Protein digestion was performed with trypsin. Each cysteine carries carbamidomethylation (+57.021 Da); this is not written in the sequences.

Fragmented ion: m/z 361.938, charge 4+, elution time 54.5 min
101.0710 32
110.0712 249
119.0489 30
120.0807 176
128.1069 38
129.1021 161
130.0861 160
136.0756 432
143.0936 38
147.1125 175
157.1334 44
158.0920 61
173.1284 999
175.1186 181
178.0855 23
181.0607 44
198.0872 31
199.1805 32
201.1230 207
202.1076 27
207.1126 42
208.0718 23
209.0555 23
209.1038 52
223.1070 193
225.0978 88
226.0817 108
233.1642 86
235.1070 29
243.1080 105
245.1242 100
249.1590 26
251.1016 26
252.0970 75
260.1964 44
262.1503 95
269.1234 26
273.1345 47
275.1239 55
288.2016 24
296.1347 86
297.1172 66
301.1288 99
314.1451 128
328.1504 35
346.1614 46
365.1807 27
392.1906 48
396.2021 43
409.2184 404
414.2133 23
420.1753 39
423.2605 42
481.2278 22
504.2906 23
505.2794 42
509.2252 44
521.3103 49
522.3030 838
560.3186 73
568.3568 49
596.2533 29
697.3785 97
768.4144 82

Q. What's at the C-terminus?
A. Lysine (K).

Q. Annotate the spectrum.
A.
  136.0756 Imm-Y
  409.2184 b4-18
  110.0712 Imm-H
  147.1125 y1
  129.1021 y1-18
  130.0861 y1-17
  314.1451 b3
  226.0817 b2-17
  243.1080 b2
  697.3785 y5
  225.0978 b2-18
  296.1347 b3-18
  768.4144 y6
  560.3186 y4
  297.1172 b3-17
  346.1614 AHH internal
  509.2252 YAHH internal
  260.1964 y2
  423.2605 y3
  101.0710 a1
  414.2133 HYL internal

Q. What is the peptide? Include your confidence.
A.
1. QNALSYAHHYLK (99%)

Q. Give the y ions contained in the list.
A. y1, y2, y3, y4, y5 and y6.